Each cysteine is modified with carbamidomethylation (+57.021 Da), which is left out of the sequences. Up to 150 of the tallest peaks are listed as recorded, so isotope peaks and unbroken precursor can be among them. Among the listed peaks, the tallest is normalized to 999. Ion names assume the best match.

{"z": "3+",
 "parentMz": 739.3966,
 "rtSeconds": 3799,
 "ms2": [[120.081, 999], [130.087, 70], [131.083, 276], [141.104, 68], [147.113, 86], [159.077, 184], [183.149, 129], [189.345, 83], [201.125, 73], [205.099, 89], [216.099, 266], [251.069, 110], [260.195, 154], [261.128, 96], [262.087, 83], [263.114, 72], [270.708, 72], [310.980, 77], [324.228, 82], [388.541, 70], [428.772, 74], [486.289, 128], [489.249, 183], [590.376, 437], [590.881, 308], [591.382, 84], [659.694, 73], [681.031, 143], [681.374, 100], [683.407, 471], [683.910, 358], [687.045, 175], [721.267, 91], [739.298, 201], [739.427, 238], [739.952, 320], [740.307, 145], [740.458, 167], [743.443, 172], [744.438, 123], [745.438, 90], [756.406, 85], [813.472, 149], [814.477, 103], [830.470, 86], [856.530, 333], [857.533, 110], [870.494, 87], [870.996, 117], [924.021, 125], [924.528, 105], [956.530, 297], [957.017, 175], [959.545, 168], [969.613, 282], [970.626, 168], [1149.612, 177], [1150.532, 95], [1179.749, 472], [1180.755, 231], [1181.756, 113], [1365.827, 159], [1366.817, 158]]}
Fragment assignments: 147.11 (y1), 260.20 (y2), 486.29 (y4), 743.44 (y6), 856.53 (y7), 428.77 (y7++), 969.61 (y8), 1179.75 (y10), 590.38 (y10++), 1365.83 (y12), 683.41 (y12++), 813.47 (y14++), 870.49 (y15++), 159.08 (b2), 130.09 (y1-NH3), 721.27 (b7-NH3), 131.08 (a2), 205.10 (int. FG), 261.13 (int. M[Oxidation]I), 262.09 (int. NM[Oxidation]), 324.23 (int. PLL), 120.08 (imm F), 590.88 (y10++ iso1), 591.38 (y10++ iso2), 683.91 (y12++ iso1), 857.53 (y7 iso1), 871.00 (y15++ iso1), 1180.76 (y10 iso1), 1181.76 (y10 iso2)
Likeliest peptide: SAFGNNM[Oxidation]IGEPLLITRPEIK
Posterior probability: 99%
Runners-up: nothing close
Modified residues: oxidation on M7; Calculated monoisotopic mass: 2215.1671 Da; Matched intensity: 57%; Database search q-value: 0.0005; Source protein: D-xylose reductase [NAD(P)H] (AO090023000264, Q2UHY1); Location: 216-235; Precursor neutral mass: 2215.168 Da; Termini: one end was not made by the enzyme; Residues whose order the peaks leave open: S1-A2, F3-N5, M7-I8, G9-E10, P11-L12, T15-R16, P17-E18

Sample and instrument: The study's record names Lathyrus oleraceus and Aspergillus oryzae RIB40. The sample: material: aqueous extract of colonized pea; time: 7 days; medium: whole yellow pea (solid-state fermentation). The protease used was trypsin. The instrument was Orbitrap Exploris 480.